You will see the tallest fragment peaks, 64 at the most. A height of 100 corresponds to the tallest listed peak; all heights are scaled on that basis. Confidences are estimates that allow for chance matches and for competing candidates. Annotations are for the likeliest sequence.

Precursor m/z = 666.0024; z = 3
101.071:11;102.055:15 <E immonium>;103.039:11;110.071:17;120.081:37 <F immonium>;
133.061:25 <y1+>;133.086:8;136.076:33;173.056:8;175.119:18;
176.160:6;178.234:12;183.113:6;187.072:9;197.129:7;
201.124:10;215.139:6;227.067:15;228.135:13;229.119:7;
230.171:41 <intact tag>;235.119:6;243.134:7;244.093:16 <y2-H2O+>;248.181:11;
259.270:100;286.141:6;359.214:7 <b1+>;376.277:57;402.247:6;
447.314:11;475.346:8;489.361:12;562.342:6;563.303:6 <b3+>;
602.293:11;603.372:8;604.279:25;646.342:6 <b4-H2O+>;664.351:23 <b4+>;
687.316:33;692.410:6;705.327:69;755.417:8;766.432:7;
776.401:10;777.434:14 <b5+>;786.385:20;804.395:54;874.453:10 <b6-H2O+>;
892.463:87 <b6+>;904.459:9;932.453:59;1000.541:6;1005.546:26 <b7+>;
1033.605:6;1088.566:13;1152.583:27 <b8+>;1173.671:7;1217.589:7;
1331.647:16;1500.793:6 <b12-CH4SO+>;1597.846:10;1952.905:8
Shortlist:
  [TMT6plex]-EFGTLDIM[Oxidation]INNAGLEN	high, 99%
Mass error: +1.6 ppm
Explained intensity: 30%
Protein: Glucose 1-dehydrogenase (gdh, P12310)
Precursor neutral mass: 1994.985 Da
Cleavage: one end was not made by the enzyme

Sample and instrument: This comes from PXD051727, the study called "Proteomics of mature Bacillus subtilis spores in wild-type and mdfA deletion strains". Taxonomy: Bacillus subtilis PY79. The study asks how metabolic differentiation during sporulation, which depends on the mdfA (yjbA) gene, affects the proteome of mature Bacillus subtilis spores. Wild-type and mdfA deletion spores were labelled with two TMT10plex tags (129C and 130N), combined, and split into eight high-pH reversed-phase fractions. Recorded for this sample: strain: PY79; material: mature spores; extract: high pH reversed-phase peptide fraction; fraction: 2. Proteolytic enzyme: trypsin. Mass spectrometer: Orbitrap Fusion.